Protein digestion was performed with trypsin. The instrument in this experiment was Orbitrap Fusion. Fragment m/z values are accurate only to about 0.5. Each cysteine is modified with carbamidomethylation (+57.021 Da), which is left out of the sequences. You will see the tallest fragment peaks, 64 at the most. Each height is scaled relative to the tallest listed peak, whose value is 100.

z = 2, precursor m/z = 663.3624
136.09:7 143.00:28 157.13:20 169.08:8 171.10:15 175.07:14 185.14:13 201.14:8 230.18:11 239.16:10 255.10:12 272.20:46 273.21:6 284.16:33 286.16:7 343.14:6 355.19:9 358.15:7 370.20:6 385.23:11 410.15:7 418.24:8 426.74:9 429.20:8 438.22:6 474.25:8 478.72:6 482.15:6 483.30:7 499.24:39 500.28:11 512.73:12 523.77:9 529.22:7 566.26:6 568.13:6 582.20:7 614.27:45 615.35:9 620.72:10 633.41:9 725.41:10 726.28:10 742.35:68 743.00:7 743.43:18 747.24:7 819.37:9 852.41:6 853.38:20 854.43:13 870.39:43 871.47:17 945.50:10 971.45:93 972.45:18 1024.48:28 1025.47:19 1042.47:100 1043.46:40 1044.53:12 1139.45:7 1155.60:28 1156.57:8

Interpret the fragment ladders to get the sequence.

At charge 2+, a precursor m/z of 663.3624 gives a neutral mass of 1324.710 Da.

y ladder, starting at 19.018 for water plus a proton, read from the C-terminus:
y1 175.07: +156.05 = R
y2 272.20: +97.13 = P
y3 385.23: +113.03 = L/I
y4 499.24: +114.01 = N
y5 614.27: +115.03 = D
y6 742.35: +128.08 = K/Q
y7 870.39: +128.04 = K/Q
y8 971.45: +101.06 = T
y9 1042.47: +71.02 = A
y10 1155.60: +113.13 = L/I
Last y -> MH+ (whole peptide): 170.12 = a gap that may be A + V, or G + L/I (this step gives no order)

b ions in order from the N-terminus, measured from a proton (1.007):
b2 171.10: +170.09 = a gap that may be A + V, or G + L/I (this step gives no order)
b3 284.16: +113.06 = L/I
b4 355.19: +71.03 = A

That gives [170.09 Da]LAT(K/Q)(K/Q)DNLPR; these steps do not settle the rest. Any L could be I.

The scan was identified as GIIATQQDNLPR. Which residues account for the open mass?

170.09: GI, 170.106 by calculation
Whole peptide: calculated 1324.710 Da, measured 1324.710.

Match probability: 0.99
Peak identities:
a2	143.00
y1-H2O	157.13
b2	171.10
y1	175.07
y2-NH3	255.10
y2	272.20
b3	284.16
b4	355.19
y3	385.23
y7-H2O(2+)	426.74
b5-H2O	438.22
y4-NH3	482.15
y4	499.24
y4 isotope	500.28
y9-H2O(2+)	512.73
b6-H2O	566.26
y5	614.27
y5 isotope	615.35
y6-NH3	725.41
y6	742.35
y7-H2O	852.41
y7-NH3	853.38
y7-NH3 isotope	854.43
y7	870.39
y7 isotope	871.47
y8	971.45
y8 isotope	972.45
y9-H2O	1024.48
y9	1042.47
y9 isotope	1043.46
y10	1155.60
y10 isotope	1156.57